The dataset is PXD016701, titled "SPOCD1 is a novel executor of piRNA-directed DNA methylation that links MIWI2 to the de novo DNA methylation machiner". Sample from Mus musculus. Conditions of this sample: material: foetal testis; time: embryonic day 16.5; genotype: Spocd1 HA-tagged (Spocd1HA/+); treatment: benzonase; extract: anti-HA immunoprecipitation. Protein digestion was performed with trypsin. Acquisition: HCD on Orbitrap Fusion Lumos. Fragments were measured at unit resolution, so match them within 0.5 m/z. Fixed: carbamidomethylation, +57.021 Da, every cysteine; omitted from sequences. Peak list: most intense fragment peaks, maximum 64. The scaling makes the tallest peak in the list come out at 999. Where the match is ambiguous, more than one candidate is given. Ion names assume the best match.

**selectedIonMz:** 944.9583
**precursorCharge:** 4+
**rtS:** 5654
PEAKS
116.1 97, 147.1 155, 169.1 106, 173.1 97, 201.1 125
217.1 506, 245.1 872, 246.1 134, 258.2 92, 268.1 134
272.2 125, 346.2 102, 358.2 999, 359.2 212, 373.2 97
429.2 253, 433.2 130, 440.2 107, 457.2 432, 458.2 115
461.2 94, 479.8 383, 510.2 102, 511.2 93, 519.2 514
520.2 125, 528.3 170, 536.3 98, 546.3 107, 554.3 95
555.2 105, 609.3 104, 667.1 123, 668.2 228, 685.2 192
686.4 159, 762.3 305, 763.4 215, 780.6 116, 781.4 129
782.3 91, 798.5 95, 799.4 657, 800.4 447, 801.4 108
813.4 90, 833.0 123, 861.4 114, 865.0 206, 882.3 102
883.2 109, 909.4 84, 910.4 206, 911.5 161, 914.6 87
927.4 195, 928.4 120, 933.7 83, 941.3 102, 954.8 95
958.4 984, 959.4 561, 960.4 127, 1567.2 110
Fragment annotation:
147.1 y1
217.1 b4^2
258.2 a3 or y2-17
268.1 b3-18
433.2 b4
479.8 y9^2
519.2 y4
520.2 y4 13C
528.3 b5-18
536.3 y10^2
546.3 b5
762.3 y7
861.4 y8
954.8 y26^3
958.4 y9
959.4 y9 13C
1567.2 y29^2
Candidates, best first: {"STPFIVPSSPTEQGGRKDEPM(ox)DM(ox)SVIPVGGEPFQK": "90%"}
Mods: oxidation on M21 and oxidation on M23; Mass error: -0.9 ppm; Matched intensity: 34%; Cleavages seen: 10 of 34; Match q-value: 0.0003; Neutral mass: 3775.804 Da; Order not shown by the fragments: S1-F4, P7-S9, P10-V25, G29-E31, P32-Q34